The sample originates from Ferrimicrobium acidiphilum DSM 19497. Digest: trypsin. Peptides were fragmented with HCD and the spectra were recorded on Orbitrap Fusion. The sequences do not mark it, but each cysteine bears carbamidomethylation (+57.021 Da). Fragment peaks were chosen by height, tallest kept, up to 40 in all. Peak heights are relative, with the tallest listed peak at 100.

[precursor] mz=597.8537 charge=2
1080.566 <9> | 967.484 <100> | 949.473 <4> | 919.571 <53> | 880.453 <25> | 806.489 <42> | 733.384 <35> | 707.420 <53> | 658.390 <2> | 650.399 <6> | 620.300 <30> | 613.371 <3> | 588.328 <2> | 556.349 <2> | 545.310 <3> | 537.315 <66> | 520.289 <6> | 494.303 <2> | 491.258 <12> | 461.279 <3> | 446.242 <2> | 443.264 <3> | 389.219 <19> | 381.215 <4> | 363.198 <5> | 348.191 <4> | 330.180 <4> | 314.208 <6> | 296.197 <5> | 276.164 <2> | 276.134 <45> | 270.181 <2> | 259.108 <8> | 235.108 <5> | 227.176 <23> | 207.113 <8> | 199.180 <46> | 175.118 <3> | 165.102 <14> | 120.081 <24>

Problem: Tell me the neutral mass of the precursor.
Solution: The neutral mass is 1193.693 Da, from (m/z − 1.00728) × 2.

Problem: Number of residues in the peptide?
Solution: It contains 11 residues.

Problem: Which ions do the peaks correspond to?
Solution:
y(1)+ +R: 175.118
y(5)+: 537.315
y(6)+ +I: 650.399
y(7)+ +G: 707.420
y(8)+ +V: 806.489
y(9)+ +L: 919.571
b(2)+ +FQ: 276.134
b(3)+ +L: 389.219
b(5)+ +VG: 545.310
b(6)+ +I: 658.390
y(5)-NH3+: 520.289
b(2)-NH3+: 259.108
internal-LVG: 270.181
immonium F: 120.081

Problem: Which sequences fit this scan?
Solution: FQLVGIPPAPR
Est. probability: 99%
Further peaks fit a co-eluting peptide: LLSFLEQSTR (2+, m/z 597.33): b(2)+ 227.176, b(3)+ 314.208, y(3)+ 363.198, b(4)+ 461.279, y(4)+ 491.258, y(5)+ 620.300, y(6)+ 733.384, y(7)+ 880.453, y(8)+ 967.484, y(9)+ 1080.566